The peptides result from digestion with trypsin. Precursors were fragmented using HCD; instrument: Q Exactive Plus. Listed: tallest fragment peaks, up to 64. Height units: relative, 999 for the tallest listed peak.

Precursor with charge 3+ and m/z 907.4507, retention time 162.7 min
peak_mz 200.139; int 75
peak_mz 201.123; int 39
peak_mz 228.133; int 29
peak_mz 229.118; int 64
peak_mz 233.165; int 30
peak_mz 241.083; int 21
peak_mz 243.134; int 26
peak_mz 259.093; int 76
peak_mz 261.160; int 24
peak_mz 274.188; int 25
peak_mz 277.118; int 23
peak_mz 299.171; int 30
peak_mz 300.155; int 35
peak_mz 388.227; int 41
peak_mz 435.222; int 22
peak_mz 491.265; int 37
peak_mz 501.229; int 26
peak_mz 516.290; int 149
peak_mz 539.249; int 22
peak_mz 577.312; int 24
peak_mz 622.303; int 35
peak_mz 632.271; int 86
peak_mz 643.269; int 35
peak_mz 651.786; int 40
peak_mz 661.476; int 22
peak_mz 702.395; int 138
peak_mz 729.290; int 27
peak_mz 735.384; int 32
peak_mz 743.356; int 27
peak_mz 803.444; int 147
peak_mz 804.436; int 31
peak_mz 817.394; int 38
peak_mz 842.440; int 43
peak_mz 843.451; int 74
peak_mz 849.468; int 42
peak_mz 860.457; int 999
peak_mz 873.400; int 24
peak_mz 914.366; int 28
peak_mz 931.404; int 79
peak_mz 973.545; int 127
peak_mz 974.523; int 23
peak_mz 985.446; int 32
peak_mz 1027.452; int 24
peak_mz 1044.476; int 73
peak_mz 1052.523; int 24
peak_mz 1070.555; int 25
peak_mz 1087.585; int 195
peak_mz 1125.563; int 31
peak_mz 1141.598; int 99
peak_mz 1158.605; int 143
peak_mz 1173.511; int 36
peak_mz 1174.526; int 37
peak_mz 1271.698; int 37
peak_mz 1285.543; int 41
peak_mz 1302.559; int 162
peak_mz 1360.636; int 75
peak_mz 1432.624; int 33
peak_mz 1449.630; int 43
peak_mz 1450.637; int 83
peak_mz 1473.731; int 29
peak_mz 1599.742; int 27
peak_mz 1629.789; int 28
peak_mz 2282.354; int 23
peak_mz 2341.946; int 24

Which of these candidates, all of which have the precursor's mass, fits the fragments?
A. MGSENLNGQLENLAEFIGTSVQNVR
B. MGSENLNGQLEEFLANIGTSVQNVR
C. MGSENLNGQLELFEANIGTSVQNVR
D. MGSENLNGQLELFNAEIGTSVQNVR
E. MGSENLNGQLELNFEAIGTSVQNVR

Answer: B
b and y ions matched to peaks: 12 for A, 16 for B, 13 for C, 12 for D and 12 for E.

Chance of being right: 99%
Identified fragments: NL-CO internal at 200.139; NL internal at 228.133; FL-CO internal at 233.165; EE-H2O internal at 241.083; LE internal at 243.134; EE internal at 259.093; FL internal at 261.160; y2 at 274.188; EF internal at 277.118; GQL internal at 299.171; y3 at 388.227; y4 at 516.290; b6 at 632.271; y6 at 702.395; b7-NH3 at 729.290; y7 at 803.444; y8-H2O at 842.440; y8 at 860.457; b9-NH3 at 914.366; b9 at 931.404; y9 at 973.545; b10-NH3 at 1027.452; b10 at 1044.476; y10-NH3 at 1070.555; y10 at 1087.585; y11-NH3 at 1141.598; y11 at 1158.605; b11 at 1173.511; y12 at 1271.698; b12-NH3 at 1285.543; b12 at 1302.559; b13-NH3 at 1432.624; b13 at 1449.630